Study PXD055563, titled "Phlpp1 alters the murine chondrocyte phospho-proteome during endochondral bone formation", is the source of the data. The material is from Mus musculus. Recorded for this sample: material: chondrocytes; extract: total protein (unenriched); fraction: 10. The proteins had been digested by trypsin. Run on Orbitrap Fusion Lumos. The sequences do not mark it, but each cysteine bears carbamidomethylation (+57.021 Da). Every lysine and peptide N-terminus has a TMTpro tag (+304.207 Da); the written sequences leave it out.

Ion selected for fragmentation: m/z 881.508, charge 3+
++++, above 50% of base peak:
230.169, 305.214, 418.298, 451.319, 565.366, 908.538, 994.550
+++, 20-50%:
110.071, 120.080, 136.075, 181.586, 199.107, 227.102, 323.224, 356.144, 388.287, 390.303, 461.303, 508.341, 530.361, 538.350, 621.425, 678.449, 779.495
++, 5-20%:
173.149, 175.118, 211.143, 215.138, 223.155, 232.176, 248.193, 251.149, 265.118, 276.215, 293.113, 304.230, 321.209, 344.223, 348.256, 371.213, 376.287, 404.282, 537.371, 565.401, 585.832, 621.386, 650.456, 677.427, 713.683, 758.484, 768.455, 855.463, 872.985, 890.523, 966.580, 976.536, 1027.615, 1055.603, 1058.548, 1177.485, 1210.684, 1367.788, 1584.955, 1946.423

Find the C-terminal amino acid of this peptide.
That is lysine (K).

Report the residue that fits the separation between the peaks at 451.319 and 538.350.
A residue mass of 87.032, that of serine (S), matches the observed gap of 87.031.

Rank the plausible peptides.
LFITEFPKPEFM[Oxidation]SK
Est. probability: 99%

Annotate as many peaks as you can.
451.319 y1, 538.350 y2, 1058.548 y6, 418.298 b1, 565.366 b2, 678.449 b3, 779.495 b4, 908.538 b5, 1055.603 b6, 1584.955 b8, 621.386 y3-CH4SO, 768.455 y4-CH4SO, 994.550 y6-CH4SO, 890.523 b5-H2O, 390.303 a1, 537.371 a2, 650.456 a3, 1027.615 a6, 677.427 internal-FPK, 120.080 imm(F), 305.214 cleaved tag